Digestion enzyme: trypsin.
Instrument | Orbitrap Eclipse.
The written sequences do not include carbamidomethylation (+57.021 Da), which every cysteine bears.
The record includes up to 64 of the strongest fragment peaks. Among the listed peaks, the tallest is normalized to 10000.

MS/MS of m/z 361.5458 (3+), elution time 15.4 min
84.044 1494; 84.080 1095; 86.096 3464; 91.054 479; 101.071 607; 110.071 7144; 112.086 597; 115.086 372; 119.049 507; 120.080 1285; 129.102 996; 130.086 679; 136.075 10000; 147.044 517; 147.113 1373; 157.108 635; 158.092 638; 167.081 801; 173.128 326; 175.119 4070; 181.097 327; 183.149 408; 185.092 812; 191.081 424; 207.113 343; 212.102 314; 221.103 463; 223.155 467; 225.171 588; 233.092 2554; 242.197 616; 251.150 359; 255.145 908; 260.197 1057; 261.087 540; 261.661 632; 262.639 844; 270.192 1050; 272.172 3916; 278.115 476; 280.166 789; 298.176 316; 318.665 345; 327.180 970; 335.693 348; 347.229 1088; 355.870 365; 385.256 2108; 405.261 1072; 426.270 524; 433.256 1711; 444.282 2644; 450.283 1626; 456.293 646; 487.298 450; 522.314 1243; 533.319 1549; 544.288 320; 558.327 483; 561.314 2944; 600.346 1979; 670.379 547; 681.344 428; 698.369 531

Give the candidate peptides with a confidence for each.
RIYQHLPR
Estimated confidence: confident

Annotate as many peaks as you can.
m/z 175.119: y1
m/z 272.172: y2
m/z 385.256: y3
m/z 522.314: y4
m/z 261.661: y4 2+
m/z 270.192: b2
m/z 433.256: b3
m/z 561.314: b4
m/z 698.369: b5
m/z 157.108: y1-H2O
m/z 158.092: y1-NH3
m/z 255.145: y2-NH3
m/z 544.288: b4-NH3
m/z 681.344: b5-NH3
m/z 242.197: a2
m/z 405.261: a3
m/z 533.319: a4
m/z 670.379: a5
m/z 355.870: parent-NH3 3+
m/z 223.155: int(HL-CO)
m/z 251.150: int(HL)
m/z 84.044: imm(Q-NH3)
m/z 86.096: imm(L/I)
m/z 101.071: imm(Q)
m/z 110.071: imm(H)
m/z 112.086: imm(R-NH3)
m/z 136.075: imm(Y)